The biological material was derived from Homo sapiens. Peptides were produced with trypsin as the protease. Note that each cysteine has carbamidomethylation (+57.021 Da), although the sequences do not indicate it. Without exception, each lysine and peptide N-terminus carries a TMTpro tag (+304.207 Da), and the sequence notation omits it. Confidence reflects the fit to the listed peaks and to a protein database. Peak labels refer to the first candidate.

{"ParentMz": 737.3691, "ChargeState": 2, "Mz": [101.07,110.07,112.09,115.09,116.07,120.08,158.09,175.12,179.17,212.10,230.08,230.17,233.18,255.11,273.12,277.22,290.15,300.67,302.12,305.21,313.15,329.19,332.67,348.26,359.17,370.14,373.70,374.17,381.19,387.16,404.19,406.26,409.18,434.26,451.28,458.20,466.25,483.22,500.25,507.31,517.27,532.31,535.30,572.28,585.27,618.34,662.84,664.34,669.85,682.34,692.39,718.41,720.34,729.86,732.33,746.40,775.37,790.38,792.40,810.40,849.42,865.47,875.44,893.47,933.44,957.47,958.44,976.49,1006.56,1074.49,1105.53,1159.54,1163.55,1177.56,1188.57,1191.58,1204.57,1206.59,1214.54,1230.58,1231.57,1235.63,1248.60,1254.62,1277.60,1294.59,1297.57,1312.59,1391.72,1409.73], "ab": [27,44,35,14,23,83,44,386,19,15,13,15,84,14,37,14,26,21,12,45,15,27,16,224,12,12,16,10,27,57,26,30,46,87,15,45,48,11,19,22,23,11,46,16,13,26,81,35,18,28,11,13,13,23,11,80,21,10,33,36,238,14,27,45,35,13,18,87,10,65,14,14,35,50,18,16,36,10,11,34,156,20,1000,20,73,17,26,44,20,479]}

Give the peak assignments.
  101.07 Imm-Q
  112.09 Imm-R-NH3
  120.08 Imm-F
  158.09 y1-NH3
  175.12 y1
  273.12 y2-NH3
  290.15 y2
  305.21 tag ion
  387.16 y3-NH3
  404.19 y3
  406.26 a1
  434.26 b1
  500.25 y4-NH3
  507.31 a2
  517.27 y4
  535.30 b2
  618.34 b3-CH4SO
  664.34 y5
  682.34 b3
  746.40 b4-CH4SO
  775.37 y6-NH3
  792.40 y6
  810.40 b4
  875.44 y7-CH4SO
  893.47 b5-CH4SO
  957.47 b5
  976.49 y8-CH4SO
  1006.56 b6-CH4SO
  1235.63 b8-CH4SO

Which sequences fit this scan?
ETM(ox)QFLNDR
How sure: high
Alternatives: none found

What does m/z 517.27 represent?
The signal at m/z 517.27 is annotated y4: the last 4 residues (LNDR), charge 1+.

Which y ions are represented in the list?
y1, y2, y3, y4, y5 and y6.

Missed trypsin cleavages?
Zero.

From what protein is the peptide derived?
Keratin, type I cuticular Ha1 (KRT31, Q15323), residues 58 to 66; it is shared, with other genes numbering 7.